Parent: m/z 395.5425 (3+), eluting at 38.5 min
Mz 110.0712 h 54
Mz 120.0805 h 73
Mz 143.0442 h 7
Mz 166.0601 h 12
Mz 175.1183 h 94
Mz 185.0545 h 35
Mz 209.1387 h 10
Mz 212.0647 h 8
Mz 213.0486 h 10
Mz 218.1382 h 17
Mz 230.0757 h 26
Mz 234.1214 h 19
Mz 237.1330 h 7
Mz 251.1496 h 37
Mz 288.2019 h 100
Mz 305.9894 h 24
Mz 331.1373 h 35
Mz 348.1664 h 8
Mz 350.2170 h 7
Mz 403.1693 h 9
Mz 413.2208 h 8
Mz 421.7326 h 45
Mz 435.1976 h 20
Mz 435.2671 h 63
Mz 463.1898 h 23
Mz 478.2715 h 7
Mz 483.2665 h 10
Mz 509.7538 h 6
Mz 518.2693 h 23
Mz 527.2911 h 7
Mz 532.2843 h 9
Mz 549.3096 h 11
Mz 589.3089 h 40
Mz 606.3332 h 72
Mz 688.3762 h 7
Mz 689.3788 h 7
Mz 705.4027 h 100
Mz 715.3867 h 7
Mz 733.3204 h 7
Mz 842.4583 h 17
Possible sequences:
  DNIHVGNFLR [99%]
Mods: none
Chemical formula: C52H81N17O15
Precursor error: -3.5 ppm
Explained intensity: 79%
Cleavages seen: 8 of 9
From protein: DNA-directed primase/polymerase protein (PRIMPOL, Q96LW4)
Location: 181-190
Residues whose order the peaks leave open: D1-N2
Identified fragments:
Mz 110.0712 h 54 ann Imm-H
Mz 120.0805 h 73 ann Imm-F
Mz 143.0442 h 7 ann ?
Mz 166.0601 h 12 ann ?
Mz 175.1183 h 94 ann y1
Mz 185.0545 h 35 ann ?
Mz 209.1387 h 10 ann int. HV-CO
Mz 212.0647 h 8 ann b2-H2O
Mz 213.0486 h 10 ann b2-NH3
Mz 218.1382 h 17 ann y3²⁺
Mz 230.0757 h 26 ann b2
Mz 234.1214 h 19 ann ?
Mz 237.1330 h 7 ann int. HV
Mz 251.1496 h 37 ann int. IH
Mz 288.2019 h 100 ann y2
Mz 305.9894 h 24 ann ?
Mz 331.1373 h 35 ann ?
Mz 348.1664 h 8 ann ?
Mz 350.2170 h 7 ann int. IHV
Mz 403.1693 h 9 ann ?
Mz 413.2208 h 8 ann y7-NH3²⁺
Mz 421.7326 h 45 ann y7²⁺
Mz 435.1976 h 20 ann ?
Mz 435.2671 h 63 ann y3
Mz 463.1898 h 23 ann b4-NH3
Mz 478.2715 h 7 ann y8²⁺
Mz 483.2665 h 10 ann ?
Mz 509.7538 h 6 ann ?
Mz 518.2693 h 23 ann ?
Mz 527.2911 h 7 ann ?
Mz 532.2843 h 9 ann y4-NH3
Mz 549.3096 h 11 ann y4
Mz 589.3089 h 40 ann y5-NH3
Mz 606.3332 h 72 ann y5
Mz 688.3762 h 7 ann y6-NH3
Mz 689.3788 h 7 ann ?
Mz 705.4027 h 100 ann y6
Mz 715.3867 h 7 ann ?
Mz 733.3204 h 7 ann b7-NH3
Mz 842.4583 h 17 ann y7

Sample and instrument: Origin (species): Homo sapiens. Proteins were digested with trypsin. Fragmentation was carried out by HCD.